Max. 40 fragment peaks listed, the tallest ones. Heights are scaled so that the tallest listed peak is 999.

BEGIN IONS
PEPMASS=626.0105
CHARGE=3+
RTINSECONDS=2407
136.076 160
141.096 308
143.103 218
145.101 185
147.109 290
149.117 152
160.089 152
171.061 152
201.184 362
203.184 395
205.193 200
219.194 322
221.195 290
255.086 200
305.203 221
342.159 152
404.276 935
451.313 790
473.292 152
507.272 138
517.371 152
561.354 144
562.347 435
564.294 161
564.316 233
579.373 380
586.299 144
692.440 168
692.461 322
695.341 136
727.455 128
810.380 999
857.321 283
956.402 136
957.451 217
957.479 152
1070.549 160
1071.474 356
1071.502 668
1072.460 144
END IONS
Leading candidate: [iTRAQ8plex]-VC[Carbamidomethyl]MDFNIIQK[iTRAQ8plex] (prob. 0.99)
PTMs: an iTRAQ 8-plex tag on the N-terminus, carbamidomethylation on C2 and an iTRAQ 8-plex tag on K10 | Molecular formula: C69[13C]14H138N20[15N]2O22S2 | Error: -5.9 ppm | From protein: Isoleucine--tRNA ligase, cytoplasmic (Iars1, Q8BU30) | Residues: 335-344 | Organism: Mus musculus | Neutral mass: 1875.010 Da
Interpreted peaks: 451.313 y1; 579.373 y2; 692.461 y3; 404.276 b1; 564.316 b2; 695.341 b3; 810.380 b4; 957.451 b5; 1071.502 b6; 562.347 y2-NH3

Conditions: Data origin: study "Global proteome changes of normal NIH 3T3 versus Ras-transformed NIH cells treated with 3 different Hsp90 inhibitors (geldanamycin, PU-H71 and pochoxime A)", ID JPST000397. The sample comes from Mus musculus. Cell pellets after 24 h inhibitor or DMSO treatment; tryptic digestion, iTRAQ 8-plex labelling, peptide fractionation, LC-MS/MS on TripleTOF 5600, quantification with ProteinPilot. Conditions of this sample: material: cultured fibroblast cells; time: 24 h treatment; medium: DMEM with 10% fetal bovine serum; mixed in run: normal NIH-3T3 and Ras-transformed NIH-3T3 cells treated with vehicle (DMSO), geldanamycin, PU-H71 or pochoxime A. Cleavage enzyme: trypsin. Instrument: TripleTOF 5600.